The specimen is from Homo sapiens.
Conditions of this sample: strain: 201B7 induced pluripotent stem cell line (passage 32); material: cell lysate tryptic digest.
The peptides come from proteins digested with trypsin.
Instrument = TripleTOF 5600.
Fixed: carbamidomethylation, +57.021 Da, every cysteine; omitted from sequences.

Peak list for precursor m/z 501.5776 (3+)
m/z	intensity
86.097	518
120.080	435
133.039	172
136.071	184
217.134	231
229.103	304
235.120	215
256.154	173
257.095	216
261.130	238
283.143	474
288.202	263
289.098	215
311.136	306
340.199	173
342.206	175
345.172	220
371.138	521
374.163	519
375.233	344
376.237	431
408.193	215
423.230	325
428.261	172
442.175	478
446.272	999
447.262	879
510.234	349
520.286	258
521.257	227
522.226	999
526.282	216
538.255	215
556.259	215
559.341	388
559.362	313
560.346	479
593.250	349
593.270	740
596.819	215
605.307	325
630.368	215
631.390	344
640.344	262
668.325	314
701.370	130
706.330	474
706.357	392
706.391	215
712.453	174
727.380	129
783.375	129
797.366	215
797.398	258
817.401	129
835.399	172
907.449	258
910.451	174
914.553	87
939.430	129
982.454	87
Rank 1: YFLPFELACQSK
Confidence: 99%
Mods: only the fixed ones; Molecular formula: C71H103N15O19S; Calculated monoisotopic mass: 1501.7275 Da; Matched intensity: 25%; Backbone bonds with an ion: 6 of 11; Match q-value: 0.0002; Precursor neutral mass: 1501.711 Da; Residues the ladder does not order: Y1-F2, L3-P4, C9-K12
Annotation:
y4: 522.226
y5: 593.270
y6: 706.357
y7: 835.399
y8: 982.454
b2: 311.136
b6: 797.398
y3-NH3: 345.172
y7-H2O: 817.401
a2: 283.143
imm(L/I): 86.097
imm(F): 120.080